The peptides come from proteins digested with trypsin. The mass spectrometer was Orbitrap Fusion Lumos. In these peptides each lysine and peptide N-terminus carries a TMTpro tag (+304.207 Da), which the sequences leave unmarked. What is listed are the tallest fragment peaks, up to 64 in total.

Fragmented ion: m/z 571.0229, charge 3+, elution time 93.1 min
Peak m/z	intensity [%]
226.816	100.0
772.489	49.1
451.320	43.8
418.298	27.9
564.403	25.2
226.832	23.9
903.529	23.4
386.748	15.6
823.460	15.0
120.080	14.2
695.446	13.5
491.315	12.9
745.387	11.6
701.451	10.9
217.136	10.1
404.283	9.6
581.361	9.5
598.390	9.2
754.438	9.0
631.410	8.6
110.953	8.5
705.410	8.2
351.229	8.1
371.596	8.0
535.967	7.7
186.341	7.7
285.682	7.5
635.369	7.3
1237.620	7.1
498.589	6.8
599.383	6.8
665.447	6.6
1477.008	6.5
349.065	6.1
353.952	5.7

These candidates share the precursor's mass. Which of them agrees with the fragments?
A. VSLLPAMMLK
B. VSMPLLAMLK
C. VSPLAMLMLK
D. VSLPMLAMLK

Option: C; peptide: VSPLAMLMLK. The counts of b and y ions that match are 5 for A, 5 for B, 8 for C and 6 for D.

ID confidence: 99%
Annotated peaks: 772.489 b5, 451.320 y1, 564.403 y2, 903.529 b6, 695.446 y3, 491.315 b2, 701.451 b4, 404.283 b1